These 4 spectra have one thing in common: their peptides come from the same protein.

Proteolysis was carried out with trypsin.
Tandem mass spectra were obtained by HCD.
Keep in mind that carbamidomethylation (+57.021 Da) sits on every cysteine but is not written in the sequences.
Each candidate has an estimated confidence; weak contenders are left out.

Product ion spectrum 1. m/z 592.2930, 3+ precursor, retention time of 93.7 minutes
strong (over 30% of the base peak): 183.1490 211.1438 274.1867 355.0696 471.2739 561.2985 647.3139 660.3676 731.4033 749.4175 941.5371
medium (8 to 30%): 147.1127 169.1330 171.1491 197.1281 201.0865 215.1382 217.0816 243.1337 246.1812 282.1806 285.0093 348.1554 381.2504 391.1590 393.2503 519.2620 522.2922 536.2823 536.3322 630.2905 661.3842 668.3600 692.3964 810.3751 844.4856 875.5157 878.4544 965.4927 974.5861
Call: KQDFQYSEGVAEFVK, 0.99
Interpreted peaks: {"731.4033": "y7-H2O", "749.4175": "y7", "647.3139": "b5", "965.4927": "y9", "393.2503": "y3", "348.1554": "internal AEF", "878.4544": "y8", "630.2905": "b5-NH3", "810.3751": "b6", "147.1127": "y1", "197.1281": "y3++", "522.2922": "y4", "692.3964": "y6", "246.1812": "y2", "391.1590": "internal QDF"}

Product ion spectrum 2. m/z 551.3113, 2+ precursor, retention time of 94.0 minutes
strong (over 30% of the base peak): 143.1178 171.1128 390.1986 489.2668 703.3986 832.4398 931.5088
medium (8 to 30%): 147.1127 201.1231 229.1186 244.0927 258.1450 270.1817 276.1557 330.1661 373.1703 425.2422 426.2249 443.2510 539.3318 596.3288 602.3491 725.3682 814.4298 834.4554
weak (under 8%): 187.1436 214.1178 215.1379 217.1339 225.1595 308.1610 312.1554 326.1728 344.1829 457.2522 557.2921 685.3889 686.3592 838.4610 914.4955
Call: GIVETLVNEK, 0.99
Interpreted peaks: {"143.1178": "a2", "703.3986": "y6", "832.4398": "y7", "390.1986": "y3", "171.1128": "b2", "931.5088": "y8", "489.2668": "y4", "201.1231": "internal VE-CO", "229.1186": "internal VE", "814.4298": "y7-H2O", "602.3491": "y5", "270.1817": "b3", "373.1703": "y3-NH3", "258.1450": "y2-H2O", "276.1557": "y2", "330.1661": "internal VET", "443.2510": "internal IVET", "244.0927": "internal NE", "147.1127": "y1", "326.1728": "internal ETL-H2O", "215.1379": "internal TL", "312.1554": "internal VET-H2O", "457.2522": "y8-H2O++", "187.1436": "internal TL-CO", "214.1178": "internal VN", "344.1829": "internal ETL", "685.3889": "y6-H2O"}

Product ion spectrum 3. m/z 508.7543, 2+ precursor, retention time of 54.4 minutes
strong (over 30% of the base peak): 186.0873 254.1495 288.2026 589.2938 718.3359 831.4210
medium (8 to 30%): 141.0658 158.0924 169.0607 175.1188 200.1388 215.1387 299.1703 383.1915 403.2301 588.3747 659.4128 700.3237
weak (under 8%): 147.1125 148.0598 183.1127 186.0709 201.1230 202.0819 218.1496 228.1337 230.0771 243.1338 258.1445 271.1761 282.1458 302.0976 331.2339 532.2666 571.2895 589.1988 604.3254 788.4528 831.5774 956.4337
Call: ANLEGEDIR, 0.99
Interpreted peaks: {"288.2026": "y2", "589.2938": "y5", "186.0873": "b2", "718.3359": "y6", "831.4210": "y7", "169.0607": "b2-NH3", "700.3237": "y6-H2O", "175.1188": "y1", "200.1388": "internal NL-CO", "299.1703": "b3", "158.0924": "a2", "215.1387": "internal LE-CO", "403.2301": "y3", "271.1761": "a3", "243.1338": "internal LE", "302.0976": "internal GED", "532.2666": "y4", "282.1458": "b3-NH3", "228.1337": "internal NL"}

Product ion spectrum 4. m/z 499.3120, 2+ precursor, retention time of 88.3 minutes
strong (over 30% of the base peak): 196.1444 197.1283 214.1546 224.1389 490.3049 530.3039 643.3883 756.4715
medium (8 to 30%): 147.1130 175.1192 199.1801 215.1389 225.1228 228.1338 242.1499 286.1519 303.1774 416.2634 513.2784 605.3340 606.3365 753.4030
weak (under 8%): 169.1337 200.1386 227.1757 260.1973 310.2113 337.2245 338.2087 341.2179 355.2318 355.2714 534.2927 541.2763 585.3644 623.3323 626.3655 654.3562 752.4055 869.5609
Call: QLILNIQR, 0.99
Interpreted peaks: {"643.3883": "y5", "756.4715": "y6", "530.3039": "y4", "224.1389": "b2-H2O", "214.1546": "a2", "490.3049": "prec-H2O++", "175.1192": "y1", "416.2634": "y3", "303.1774": "y2", "242.1499": "b2", "199.1801": "internal LI-CO", "286.1519": "y2-NH3", "513.2784": "y4-NH3", "225.1228": "b2-NH3", "228.1338": "internal LN", "338.2087": "b3-NH3", "869.5609": "y7", "337.2245": "b3-H2O", "626.3655": "y5-NH3", "227.1757": "internal LI", "355.2318": "b3", "200.1386": "internal LN-CO", "341.2179": "internal ILN"}

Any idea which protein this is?
DNA gyrase subunit B (gyrB, Q6MRR8, Bdellovibrio bacteriovorus).

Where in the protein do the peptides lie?
KQDFQYSEGVAEFVK (217-231), ANLEGEDIR (312-320), GIVETLVNEK (351-360), QLILNIQR (583-590).

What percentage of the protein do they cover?
The peptides cover 42 of the 806 residues, i.e. 5%.